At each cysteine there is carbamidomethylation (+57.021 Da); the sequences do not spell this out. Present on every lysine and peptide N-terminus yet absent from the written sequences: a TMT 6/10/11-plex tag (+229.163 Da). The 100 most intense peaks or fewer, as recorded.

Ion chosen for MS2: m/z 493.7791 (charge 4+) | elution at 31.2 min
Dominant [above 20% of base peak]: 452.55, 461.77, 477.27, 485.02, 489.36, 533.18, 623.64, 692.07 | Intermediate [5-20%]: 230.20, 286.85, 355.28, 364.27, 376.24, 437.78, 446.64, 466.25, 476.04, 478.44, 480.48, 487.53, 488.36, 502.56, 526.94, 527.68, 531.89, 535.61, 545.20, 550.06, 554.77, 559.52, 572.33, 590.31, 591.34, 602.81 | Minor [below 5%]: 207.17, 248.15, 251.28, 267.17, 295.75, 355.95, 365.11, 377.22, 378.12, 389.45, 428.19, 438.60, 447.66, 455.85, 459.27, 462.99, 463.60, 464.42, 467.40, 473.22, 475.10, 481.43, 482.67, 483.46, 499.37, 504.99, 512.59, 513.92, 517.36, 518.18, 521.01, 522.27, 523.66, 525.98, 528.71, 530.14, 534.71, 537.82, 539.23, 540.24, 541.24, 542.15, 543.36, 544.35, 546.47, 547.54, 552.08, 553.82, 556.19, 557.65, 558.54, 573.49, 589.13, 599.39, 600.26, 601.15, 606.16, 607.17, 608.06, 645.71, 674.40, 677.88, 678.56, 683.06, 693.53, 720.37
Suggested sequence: FRPEDELEHLTK (prob. 99%)
Modifications: only the fixed ones
Error: +2.1 ppm
Matched intensity: 61%
Backbone bonds with an ion: 6 of 11
Taxon: Homo sapiens
Observed mass: 1971.087 Da
Peptide ends: one end was not made by the enzyme
Order taken from the database: F1-D5, L7-E8
Explained peaks:
376.24 y1
437.78 b5²⁺
461.77 b9³⁺
477.27 y2
478.44 y2+i
485.02 y6²⁺
489.36 precursor-H2O⁴⁺
533.18 b2 or b11³⁺
572.33 y3-H2O
573.49 y3-H2O+i
590.31 y3
591.34 y3+i
623.64 b8²⁺
692.07 b9²⁺

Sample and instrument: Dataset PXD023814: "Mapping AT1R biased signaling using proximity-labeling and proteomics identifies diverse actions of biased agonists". Species sampled: Homo sapiens. Experimental condition: material: cells (streptavidin-enriched proximity-labeled proteins); genotype: doxycycline-inducible AT1R-APEX overexpression; extract: biotin-streptavidin enrichment; method: TMT multiplexed labeling, Orbitrap. Digested with trypsin. Precursor fragmentation: CID. Fragment tolerance: 0.5 m/z.